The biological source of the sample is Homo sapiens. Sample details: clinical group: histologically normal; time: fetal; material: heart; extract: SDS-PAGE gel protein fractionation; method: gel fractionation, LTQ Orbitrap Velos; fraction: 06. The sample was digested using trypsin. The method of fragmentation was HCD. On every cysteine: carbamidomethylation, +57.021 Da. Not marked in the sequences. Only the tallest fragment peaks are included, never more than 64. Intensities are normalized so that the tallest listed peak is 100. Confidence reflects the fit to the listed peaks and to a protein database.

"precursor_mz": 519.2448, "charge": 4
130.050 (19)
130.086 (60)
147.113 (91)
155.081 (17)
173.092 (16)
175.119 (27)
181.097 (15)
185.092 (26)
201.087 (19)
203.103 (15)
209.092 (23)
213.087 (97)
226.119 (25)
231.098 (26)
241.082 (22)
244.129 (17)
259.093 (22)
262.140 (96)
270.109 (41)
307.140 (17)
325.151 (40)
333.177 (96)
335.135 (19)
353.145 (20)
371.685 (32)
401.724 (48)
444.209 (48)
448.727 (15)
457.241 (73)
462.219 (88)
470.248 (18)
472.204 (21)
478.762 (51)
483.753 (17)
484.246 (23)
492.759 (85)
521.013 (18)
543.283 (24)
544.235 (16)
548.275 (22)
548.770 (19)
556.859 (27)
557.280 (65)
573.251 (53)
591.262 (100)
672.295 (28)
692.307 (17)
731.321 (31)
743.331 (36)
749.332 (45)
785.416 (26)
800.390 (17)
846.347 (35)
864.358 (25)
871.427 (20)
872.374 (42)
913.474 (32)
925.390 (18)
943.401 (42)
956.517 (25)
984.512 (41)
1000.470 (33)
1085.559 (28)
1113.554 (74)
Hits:
1) LKQ[Deamidated]REEQAEPDGTEEADK (highly likely)
2) LKQREEQ[Deamidated]AEPDGTEEADK (less likely)
Same sequence; the site is what is uncertain.
PTMs: deamidation on Q3
Precursor mass error: +0.1 ppm
Backbone bonds with an ion: 12 of 17
Protein match: Myosin-7 (MYH7, P12883)
Taxon: Homo sapiens
Assigned peaks for the first candidate:
130.050 (19) "n/a"
130.086 (60) "y1-NH3"
147.113 (91) "y1"
155.081 (17) "n/a"
173.092 (16) "int(AE-CO)"
175.119 (27) "n/a"
181.097 (15) "n/a"
185.092 (26) "int(PD-CO)"
201.087 (19) "int(AE)"
203.103 (15) "int(TE-CO)"
209.092 (23) "n/a"
213.087 (97) "int(PD)"
226.119 (25) "n/a"
231.098 (26) "int(TE)"
241.082 (22) "int(EE-H2O)"
244.129 (17) "y2-H2O"
259.093 (22) "int(EE)"
262.140 (96) "y2"
270.109 (41) "int(PDG)"
307.140 (17) "n/a"
325.151 (40) "n/a"
333.177 (96) "y3"
335.135 (19) "n/a"
353.145 (20) "n/a"
371.685 (32) "n/a"
401.724 (48) "n/a"
444.209 (48) "y4-H2O"
448.727 (15) "b7-NH3++"
457.241 (73) "b7++"
462.219 (88) "y4"
470.248 (18) "n/a"
472.204 (21) "y9-H2O++"
478.762 (51) "n/a"
483.753 (17) "b8-H2O++"
484.246 (23) "b8-NH3++"
492.759 (85) "b8++"
521.013 (18) "n/a"
543.283 (24) "n/a"
544.235 (16) "int(Q[Deamidated]REE)"
548.275 (22) "b9-H2O++"
548.770 (19) "b9-NH3++"
556.859 (27) "n/a"
557.280 (65) "b9++"
573.251 (53) "y5-H2O"
591.262 (100) "y5"
672.295 (28) "n/a"
692.307 (17) "y6"
731.321 (31) "y7-H2O"
743.331 (36) "n/a"
749.332 (45) "y7"
785.416 (26) "b6"
800.390 (17) "n/a"
846.347 (35) "y8-H2O"
864.358 (25) "y8"
871.427 (20) "n/a"
872.374 (42) "n/a"
913.474 (32) "b7"
925.390 (18) "n/a"
943.401 (42) "y9-H2O"
956.517 (25) "a8"
984.512 (41) "b8"
1000.470 (33) "n/a"
1085.559 (28) "a9"
1113.554 (74) "b9"